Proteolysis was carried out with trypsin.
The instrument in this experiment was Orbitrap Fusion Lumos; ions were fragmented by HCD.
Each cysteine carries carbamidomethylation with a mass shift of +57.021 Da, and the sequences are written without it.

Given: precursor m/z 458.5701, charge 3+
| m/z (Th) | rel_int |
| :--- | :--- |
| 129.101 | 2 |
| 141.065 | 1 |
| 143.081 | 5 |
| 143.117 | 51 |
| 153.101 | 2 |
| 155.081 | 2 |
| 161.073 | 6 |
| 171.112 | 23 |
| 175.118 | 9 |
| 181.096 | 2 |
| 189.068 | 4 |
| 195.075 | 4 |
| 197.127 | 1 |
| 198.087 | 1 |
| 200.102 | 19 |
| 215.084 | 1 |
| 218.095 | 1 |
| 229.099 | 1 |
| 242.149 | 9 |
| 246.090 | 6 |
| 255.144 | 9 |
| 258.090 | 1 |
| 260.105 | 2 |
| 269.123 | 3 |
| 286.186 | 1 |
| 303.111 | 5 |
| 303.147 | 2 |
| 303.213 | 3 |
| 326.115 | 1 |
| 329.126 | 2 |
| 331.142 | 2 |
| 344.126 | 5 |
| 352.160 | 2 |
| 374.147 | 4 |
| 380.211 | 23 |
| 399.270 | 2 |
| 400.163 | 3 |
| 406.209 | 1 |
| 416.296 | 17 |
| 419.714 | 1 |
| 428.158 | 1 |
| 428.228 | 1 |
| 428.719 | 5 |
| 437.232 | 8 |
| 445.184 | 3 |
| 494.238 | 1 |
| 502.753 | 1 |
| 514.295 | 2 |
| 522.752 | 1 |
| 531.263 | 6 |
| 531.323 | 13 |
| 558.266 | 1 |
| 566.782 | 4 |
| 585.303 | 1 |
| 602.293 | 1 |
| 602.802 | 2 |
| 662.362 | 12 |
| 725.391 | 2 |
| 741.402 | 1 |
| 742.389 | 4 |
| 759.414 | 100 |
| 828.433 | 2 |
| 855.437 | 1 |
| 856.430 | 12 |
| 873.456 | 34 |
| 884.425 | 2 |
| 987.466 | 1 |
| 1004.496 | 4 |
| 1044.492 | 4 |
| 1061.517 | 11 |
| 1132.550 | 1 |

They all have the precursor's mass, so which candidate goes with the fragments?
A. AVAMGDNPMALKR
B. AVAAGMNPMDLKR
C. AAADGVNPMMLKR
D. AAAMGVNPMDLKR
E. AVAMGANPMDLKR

B; AVAAGMNPMDLKR.

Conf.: near certain
Peak labels: {"y1": 175.118, "y2": 303.213, "y3": 416.296, "y4": 531.323, "y5": 662.362, "y6": 759.414, "y6 2+": 380.211, "y7": 873.456, "y7 2+": 437.232, "y8": 1004.496, "y8 2+": 502.753, "y9": 1061.517, "y9 2+": 531.263, "y10": 1132.550, "y10 2+": 566.782, "y11 2+": 602.293, "b2": 171.112, "b3": 242.149, "y2-NH3": 286.186, "y3-NH3": 399.270, "y4-NH3": 514.295, "y6-H2O": 741.402, "y6-NH3": 742.389, "y7-NH3": 856.430, "y7-H2O 2+": 428.228, "y7-NH3 2+": 428.719, "y8-NH3": 987.466, "y8-NH3 2+": 494.238, "y9-NH3": 1044.492, "y9-NH3 2+": 522.752, "y10-NH3 2+": 558.266, "b2-H2O": 153.101, "a2": 143.117, "internal AA": 143.081, "internal GM-CO": 161.073, "internal GM": 189.068, "internal AAG": 200.102, "internal MN-CO": 218.095, "internal PM": 229.099, "internal MN": 246.090, "internal AGM": 260.105, "internal GMN": 303.111, "internal AAGM": 331.142, "internal PMD": 344.126, "internal AGMN": 374.147, "internal GMNP": 400.163, "internal PMDLK": 585.303}